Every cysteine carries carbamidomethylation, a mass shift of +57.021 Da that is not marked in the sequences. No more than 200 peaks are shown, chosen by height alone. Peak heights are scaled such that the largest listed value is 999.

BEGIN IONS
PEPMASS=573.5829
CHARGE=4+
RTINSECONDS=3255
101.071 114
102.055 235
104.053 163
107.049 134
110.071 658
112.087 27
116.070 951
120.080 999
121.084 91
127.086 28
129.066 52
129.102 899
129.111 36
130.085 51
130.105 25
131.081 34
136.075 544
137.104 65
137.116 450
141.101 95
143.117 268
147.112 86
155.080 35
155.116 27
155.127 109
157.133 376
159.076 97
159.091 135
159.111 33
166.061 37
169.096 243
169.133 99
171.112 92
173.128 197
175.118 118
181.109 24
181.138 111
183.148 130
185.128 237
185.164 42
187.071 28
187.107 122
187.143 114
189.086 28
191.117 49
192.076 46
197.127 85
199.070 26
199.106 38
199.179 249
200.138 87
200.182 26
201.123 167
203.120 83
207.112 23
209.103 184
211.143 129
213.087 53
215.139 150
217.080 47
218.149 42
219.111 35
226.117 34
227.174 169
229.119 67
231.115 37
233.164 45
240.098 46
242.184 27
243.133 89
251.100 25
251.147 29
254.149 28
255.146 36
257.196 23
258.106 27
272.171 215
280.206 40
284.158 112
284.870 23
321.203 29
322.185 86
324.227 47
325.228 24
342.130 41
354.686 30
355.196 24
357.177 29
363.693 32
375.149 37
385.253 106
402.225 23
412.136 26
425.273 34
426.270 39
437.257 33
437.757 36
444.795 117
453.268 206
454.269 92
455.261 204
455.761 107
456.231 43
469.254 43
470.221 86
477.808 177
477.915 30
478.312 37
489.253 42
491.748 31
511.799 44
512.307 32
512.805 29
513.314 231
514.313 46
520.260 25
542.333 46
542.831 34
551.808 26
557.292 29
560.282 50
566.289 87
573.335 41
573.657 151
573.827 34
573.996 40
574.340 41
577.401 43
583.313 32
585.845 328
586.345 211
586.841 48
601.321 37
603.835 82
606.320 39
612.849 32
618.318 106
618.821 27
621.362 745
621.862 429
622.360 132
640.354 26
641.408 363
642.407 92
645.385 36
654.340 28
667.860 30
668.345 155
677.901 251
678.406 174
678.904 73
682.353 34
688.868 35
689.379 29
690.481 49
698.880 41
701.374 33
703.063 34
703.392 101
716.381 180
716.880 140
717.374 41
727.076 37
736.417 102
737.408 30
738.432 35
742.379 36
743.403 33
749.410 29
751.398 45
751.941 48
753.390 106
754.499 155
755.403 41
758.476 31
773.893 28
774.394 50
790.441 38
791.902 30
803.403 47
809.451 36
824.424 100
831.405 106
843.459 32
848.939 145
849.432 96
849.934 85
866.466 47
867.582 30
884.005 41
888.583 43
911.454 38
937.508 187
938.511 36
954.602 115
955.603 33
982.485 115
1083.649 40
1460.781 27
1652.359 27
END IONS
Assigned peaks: y1+ +R = 175.12 | y2+ +P = 272.17 | y3+ +I = 385.25 | y4+ +Q = 513.31 | y5+ +K = 641.41 | y5++ = 321.20 | y6+ +I = 754.50 | y7+ +L = 867.58 | y8+ +S = 954.60 | y8++ = 477.81 | y9+ +E = 1083.65 | y9++ = 542.33 | y10++ +S = 585.85 | y11++ +A = 621.36 | y12++ +L = 677.90 | y18+++ = 703.06 | b2+ +LA = 185.13 | b7+ = 790.44 | b8+ +F = 937.51 | b8++ = 469.25 | y2-NH3+ = 255.15 | y11-NH3++ = 612.85 | a2+ = 157.13 | internal ASES = 375.15 | imm Q = 101.07 | imm E = 102.06 | imm R-NH3 = 112.09 | imm F = 120.08 | imm R = 129.11 | imm Y = 136.08 | imm F M+1 = 121.08 | y8++ M+1 = 478.31 | y4+ M+1 = 514.31 | y9++ M+1 = 542.83 | y10++ M+1 = 586.35 | y11++ M+1 = 621.86 | y11++ M+2 = 622.36 | y5+ M+1 = 642.41 | y12++ M+1 = 678.41 | y12++ M+2 = 678.90 | b8+ M+1 = 938.51 | y8+ M+1 = 955.60
Sequence: LAKKYDAFLASESLIKQIPR, probability 99%
Calculated monoisotopic mass: 2290.3049 Da
Matched intensity: 36%
Cleavages seen: 14 of 19
From protein: Large ribosomal subunit protein uL1 (RPL10A, P62906)
Protein positions: 103-122
Protein's organism: Homo sapiens

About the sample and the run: Sampled organism(s): Homo sapiens. Sample conditions: material: cell lysate; method: SILAC, Q Exactive; silac pair: MCF-10A vs MCF-7. Digestion enzyme: trypsin. Dissociation method: HCD.